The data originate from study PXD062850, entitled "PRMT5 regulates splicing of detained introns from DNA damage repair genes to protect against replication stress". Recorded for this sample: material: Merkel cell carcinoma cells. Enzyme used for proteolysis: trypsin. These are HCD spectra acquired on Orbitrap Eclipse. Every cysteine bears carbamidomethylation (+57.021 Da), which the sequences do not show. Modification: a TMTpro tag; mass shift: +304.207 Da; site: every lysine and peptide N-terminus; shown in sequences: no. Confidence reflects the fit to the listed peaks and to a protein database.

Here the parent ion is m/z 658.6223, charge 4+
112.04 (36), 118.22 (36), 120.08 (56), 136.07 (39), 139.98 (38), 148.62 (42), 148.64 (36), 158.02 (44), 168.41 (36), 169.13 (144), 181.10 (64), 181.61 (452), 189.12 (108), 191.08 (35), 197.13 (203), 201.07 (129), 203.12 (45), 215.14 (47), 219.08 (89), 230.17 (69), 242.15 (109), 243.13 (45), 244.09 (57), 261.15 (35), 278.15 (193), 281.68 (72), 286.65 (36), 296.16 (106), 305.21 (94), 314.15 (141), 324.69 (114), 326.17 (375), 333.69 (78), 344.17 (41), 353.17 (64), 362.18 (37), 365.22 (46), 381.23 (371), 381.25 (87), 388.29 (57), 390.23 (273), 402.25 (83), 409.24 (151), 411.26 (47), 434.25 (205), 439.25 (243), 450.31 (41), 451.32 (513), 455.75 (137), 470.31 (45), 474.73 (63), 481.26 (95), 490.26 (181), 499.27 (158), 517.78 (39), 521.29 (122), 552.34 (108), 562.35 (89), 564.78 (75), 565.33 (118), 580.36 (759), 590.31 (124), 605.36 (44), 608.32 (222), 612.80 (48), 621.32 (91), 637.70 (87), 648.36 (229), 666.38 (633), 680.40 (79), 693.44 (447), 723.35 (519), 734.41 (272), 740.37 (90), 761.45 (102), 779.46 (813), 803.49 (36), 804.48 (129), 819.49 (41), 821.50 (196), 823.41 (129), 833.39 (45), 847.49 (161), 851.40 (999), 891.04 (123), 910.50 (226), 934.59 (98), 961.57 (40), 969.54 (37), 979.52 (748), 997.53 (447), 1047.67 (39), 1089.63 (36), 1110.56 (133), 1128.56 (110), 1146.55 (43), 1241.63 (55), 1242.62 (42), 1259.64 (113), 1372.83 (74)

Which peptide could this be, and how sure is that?
ESSDQPPTIPVEILQLEK 0.99

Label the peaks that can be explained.
PPT-H2O internal = 278.15, y2-H2O 2+ = 281.68, PPT internal = 296.16, intact tag = 305.21, PVE internal = 326.17, y4-H2O 2+ = 402.25, PPTI internal = 409.24, y4 2+ = 411.26, b1 = 434.25, IPVE internal = 439.25, y1 = 451.32, b2 = 521.29, PVEIL internal = 552.34, y2-H2O = 562.35, y2 = 580.36, b3-H2O = 590.31, PPTIPV internal = 605.36, b3 = 608.32, PVEILQ internal = 680.40, y3 = 693.44, b4 = 723.35, y4-H2O = 803.49, y4-NH3 = 804.48, y4 = 821.50, a5 = 823.41, b5-H2O = 833.39, b5 = 851.40, y13 2+ = 891.04, y5 = 934.59, y6 = 1047.67, b8 = 1146.55, b9-H2O = 1241.63, b9-NH3 = 1242.62, b9 = 1259.64, y9 = 1372.83

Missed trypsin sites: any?
No missed sites.